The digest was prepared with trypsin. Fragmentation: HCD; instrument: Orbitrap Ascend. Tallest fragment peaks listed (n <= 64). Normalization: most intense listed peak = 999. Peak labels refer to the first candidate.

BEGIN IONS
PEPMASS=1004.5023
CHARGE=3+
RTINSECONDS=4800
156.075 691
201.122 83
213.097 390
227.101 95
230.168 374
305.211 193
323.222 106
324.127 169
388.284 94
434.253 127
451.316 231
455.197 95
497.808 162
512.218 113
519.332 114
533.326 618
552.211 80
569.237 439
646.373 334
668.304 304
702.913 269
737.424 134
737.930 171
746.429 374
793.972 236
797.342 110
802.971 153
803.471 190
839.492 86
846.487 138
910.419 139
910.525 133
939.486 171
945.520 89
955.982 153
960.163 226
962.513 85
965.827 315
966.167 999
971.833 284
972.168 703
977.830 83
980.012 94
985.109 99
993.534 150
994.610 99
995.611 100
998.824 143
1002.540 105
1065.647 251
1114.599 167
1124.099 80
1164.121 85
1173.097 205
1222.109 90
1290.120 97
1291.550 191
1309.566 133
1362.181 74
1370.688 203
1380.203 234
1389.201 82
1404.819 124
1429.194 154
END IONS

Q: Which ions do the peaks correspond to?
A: 156.075 [y1], 213.097 [y2], 455.197 [y4], 512.218 [y5], 569.237 [y6], 668.304 [y7], 797.342 [y8], 434.253 [b1], 994.610 [b3], 497.808 [b3^2+], 1065.647 [b4], 533.326 [b4^2+], 646.373 [b6^2+], 1404.819 [b7], 702.913 [b7^2+], 746.429 [b8^2+], 802.971 [b9^2+], 846.487 [b10^2+], 324.127 [y3-NH3], 552.211 [y6-NH3], 1309.566 [y13-H3PO4], 737.424 [b8-H2O^2+], 793.972 [b9-H2O^2+], 1002.540 [b13-H3PO4^2+], 971.833 [p-H3PO4^3+], 998.824 [p-NH3^3+], 201.122 [internal-LS], 227.101 [internal-PE], 305.211 [intact tag], 737.930 [b8-H2O^2+ isotope], 803.471 [b9^2+ isotope], 972.168 [p-H3PO4^3+ isotope], 995.611 [b3 isotope]

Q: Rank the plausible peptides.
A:
1) (tmtpro)-EK(tmtpro)QAPELSLSS(ph)QDLEVGGNQGH, probability 0.90
2) (tmtpro)-EK(tmtpro)QAPELSLS(ph)SQDLEVGGNQGH, probability 0.10